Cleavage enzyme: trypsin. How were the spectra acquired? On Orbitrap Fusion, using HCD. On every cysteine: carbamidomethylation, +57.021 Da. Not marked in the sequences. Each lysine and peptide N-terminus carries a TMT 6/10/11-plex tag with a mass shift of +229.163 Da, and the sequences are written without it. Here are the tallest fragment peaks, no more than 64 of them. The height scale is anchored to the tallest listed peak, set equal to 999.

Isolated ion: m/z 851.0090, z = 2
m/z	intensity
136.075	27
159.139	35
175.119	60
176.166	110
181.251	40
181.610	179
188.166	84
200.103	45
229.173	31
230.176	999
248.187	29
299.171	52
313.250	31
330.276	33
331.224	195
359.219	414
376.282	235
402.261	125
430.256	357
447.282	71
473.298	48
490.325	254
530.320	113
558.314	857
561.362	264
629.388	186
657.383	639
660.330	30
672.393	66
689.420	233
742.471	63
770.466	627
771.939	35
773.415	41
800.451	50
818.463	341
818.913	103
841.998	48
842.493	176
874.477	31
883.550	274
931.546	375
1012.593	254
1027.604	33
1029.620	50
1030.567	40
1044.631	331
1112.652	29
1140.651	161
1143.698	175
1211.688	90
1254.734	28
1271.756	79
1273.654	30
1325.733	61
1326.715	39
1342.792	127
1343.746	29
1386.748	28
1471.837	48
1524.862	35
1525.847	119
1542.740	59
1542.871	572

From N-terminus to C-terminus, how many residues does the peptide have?
The peptide has 11 residues.

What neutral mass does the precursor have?
Applying (m/z − 1.00728) × 2 yields 1700.003 Da.

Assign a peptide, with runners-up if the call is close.
1) EAQVIIEQANK (confidence 99%)

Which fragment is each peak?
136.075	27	n/a
159.139	35	n/a
175.119	60	n/a
176.166	110	n/a
181.251	40	n/a
181.610	179	n/a
188.166	84	n/a
200.103	45	internal-AQ
229.173	31	n/a
230.176	999	n/a
248.187	29	n/a
299.171	52	internal-AQV
313.250	31	n/a
330.276	33	n/a
331.224	195	a1
359.219	414	b1
376.282	235	y1
402.261	125	a2
430.256	357	b2
447.282	71	n/a
473.298	48	y2-NH3
490.325	254	y2
530.320	113	a3
558.314	857	b3
561.362	264	y3
629.388	186	a4
657.383	639	b4
660.330	30	n/a
672.393	66	y4-NH3
689.420	233	y4
742.471	63	a5
770.466	627	b5
771.939	35	n/a
773.415	41	n/a
800.451	50	y5-H2O
818.463	341	y5
818.913	103	n/a
841.998	48	prec-H2O^2+
842.493	176	prec-NH3^2+
874.477	31	n/a
883.550	274	b6
931.546	375	y6
1012.593	254	b7
1027.604	33	y7-NH3
1029.620	50	n/a
1030.567	40	n/a
1044.631	331	y7
1112.652	29	a8
1140.651	161	b8
1143.698	175	y8
1211.688	90	b9
1254.734	28	y9-NH3
1271.756	79	y9
1273.654	30	n/a
1325.733	61	b10
1326.715	39	n/a
1342.792	127	y10
1343.746	29	n/a
1386.748	28	n/a
1471.837	48	n/a
1524.862	35	n/a
1525.847	119	n/a
1542.740	59	n/a
1542.871	572	n/a

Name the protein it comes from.
ATP synthase subunit b (atpF, P0ABA2), residues 71 to 81.

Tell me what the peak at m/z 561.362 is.
The ion y3 gives the peak at m/z 561.362; it corresponds to the last 3 residues (ANK), charge 1+.